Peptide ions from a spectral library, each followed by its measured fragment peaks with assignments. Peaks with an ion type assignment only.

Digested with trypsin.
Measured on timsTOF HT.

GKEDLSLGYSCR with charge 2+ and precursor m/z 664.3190
430.188 6 b4
528.227 3 y4
543.276 4 b5
585.247 8 y5
655.313 8 p-H2O 2+
743.387 5 b7
785.356 12 y7
898.446 4 y8
1013.458 8 y9
1142.526 4 y10
1327.636 100 p
Chance of being right: 99%

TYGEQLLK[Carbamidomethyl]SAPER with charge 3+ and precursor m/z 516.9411
237.124 9 a2
401.218 3 y3
428.214 3 int GEQL
472.250 3 y4
510.938 4 p-H2O 3+
540.811 3 y9-H2O 2+
541.306 3 y9-NH3 2+
549.816 3 y9 2+
559.285 19 y5
614.341 4 y10 2+
633.844 3 y11-H2O 2+
727.374 2 y6-NH3
744.402 14 y6
857.490 7 y7
970.572 10 y8
1081.607 8 y9-NH3
1227.664 6 y10
1284.696 100 y11
1447.757 29 y12
1548.808 13 p
Chance of being right: 90%

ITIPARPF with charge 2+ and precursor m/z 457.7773
310.213 2 b3-H2O
325.199 4 int PAR
438.282 1 int IPAR
490.279 6 y4
570.305 2 y5-NH3
587.332 100 y5
700.416 22 y6
801.463 16 y7
Chance of being right: 99%